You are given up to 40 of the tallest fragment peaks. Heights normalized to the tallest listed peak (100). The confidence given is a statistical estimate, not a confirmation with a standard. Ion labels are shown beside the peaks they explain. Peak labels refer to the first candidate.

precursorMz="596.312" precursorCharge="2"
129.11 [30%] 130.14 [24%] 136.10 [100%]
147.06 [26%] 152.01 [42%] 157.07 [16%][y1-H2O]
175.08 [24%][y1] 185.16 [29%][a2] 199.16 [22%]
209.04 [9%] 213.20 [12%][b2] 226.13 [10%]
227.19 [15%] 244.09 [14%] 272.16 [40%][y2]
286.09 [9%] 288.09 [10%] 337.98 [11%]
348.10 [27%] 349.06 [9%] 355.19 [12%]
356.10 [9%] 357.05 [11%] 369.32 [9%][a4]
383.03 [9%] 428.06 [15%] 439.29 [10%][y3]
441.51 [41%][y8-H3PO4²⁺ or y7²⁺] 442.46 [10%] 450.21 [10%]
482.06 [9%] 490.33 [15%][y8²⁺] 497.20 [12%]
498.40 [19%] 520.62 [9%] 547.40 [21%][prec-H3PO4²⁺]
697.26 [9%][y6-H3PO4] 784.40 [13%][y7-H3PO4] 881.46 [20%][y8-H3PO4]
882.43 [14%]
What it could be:
* LVPSDKLS(+79.97)PR, 0.99
Monoisotopic mass: 1190.6060 Da | Bonds covered: 4 of 9 | From protein: Centrosomal protein of 170 kDa (Cep170, Q6A065) | Order not fixed by the main ion series: L1-V2, P3-L7

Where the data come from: Material from Mus musculus was analysed. Recorded on Orbitrap Fusion Lumos. MS2 resolution: low (0.5 m/z tolerance).